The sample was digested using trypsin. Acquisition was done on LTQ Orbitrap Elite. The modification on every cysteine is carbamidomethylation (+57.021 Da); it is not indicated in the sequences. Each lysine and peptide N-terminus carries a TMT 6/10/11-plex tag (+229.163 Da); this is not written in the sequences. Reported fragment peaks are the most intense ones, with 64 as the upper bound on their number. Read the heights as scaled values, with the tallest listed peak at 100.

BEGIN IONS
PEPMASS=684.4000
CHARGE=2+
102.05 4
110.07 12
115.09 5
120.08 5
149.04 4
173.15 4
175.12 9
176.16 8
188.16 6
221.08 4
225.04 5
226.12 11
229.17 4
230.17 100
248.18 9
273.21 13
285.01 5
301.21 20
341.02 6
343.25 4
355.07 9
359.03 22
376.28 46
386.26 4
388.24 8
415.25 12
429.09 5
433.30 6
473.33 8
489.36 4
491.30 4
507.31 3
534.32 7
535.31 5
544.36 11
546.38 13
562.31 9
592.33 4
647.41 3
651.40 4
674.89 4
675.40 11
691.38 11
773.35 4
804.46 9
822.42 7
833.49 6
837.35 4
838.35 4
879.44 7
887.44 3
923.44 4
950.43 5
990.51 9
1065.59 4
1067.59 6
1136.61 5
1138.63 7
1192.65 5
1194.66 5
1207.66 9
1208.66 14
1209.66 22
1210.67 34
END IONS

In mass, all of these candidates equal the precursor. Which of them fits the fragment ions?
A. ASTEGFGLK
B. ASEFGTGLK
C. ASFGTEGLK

C; ASFGTEGLK. Per candidate, the matched b and y ions number 8 for A, 8 for B and 11 for C.

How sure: 99%
What each peak is: 102.05 Imm-E; 120.08 Imm-F; 230.17 tag ion; 273.21 a(1); 301.21 b(1); 376.28 y(1); 388.24 b(2); 489.36 y(2); 507.31 a(3); 535.31 b(3); 546.38 y(3); 592.33 b(4); 675.40 parent-H2O(2+); 822.42 b(6); 833.49 y(6); 879.44 b(7); 1067.59 y(8)